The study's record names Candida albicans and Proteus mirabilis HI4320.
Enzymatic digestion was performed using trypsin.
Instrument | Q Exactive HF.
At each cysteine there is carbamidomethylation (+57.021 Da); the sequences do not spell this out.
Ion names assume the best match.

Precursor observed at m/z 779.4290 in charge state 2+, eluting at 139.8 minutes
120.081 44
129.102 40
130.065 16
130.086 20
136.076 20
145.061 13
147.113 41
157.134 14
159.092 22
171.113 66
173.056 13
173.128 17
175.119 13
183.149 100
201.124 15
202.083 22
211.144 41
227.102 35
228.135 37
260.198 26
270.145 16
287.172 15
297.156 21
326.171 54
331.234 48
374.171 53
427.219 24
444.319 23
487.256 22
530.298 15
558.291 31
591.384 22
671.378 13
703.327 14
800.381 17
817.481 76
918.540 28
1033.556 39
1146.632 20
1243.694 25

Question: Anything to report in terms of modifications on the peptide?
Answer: Nope.

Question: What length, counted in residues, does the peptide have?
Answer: Its length is 15 residues.

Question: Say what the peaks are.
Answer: imm. F 120.081, y1-H2O 129.102, y1-NH3 130.086, internal-GS 145.061, y1 147.113, b2 171.113, internal-PL-CO 183.149, internal-GGS 202.083, internal-PL 211.144, internal-PE 227.102, b3 228.135, y2 260.198, b4-H2O 297.156, internal-PLD 326.171, y3 331.234, internal-PEF 374.171, internal-PLDT 427.219, y4 444.319, internal-PEFI 487.256, internal-PEFIA 558.291, y5 591.384, internal-PEFIAL 671.378, y7 817.481, y9 1033.556, y10 1146.632, y11 1243.694

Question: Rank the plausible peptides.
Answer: IGGSPLDTPEFIALK
Conf.: almost certain
Lower-ranked matches: nothing close

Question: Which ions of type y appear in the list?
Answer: y1, y2, y3, y4, y5, y7, y9, y10 and y11.

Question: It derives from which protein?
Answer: Type VI secretion system ImpA family N-terminal domain-containing protein (PMI0735, B4ET47, Proteus mirabilis), residues 14 to 28.

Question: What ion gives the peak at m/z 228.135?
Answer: m/z 228.135, ion b3, the first 3 residues (IGG), charge 1+.

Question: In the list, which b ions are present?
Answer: b2 and b3.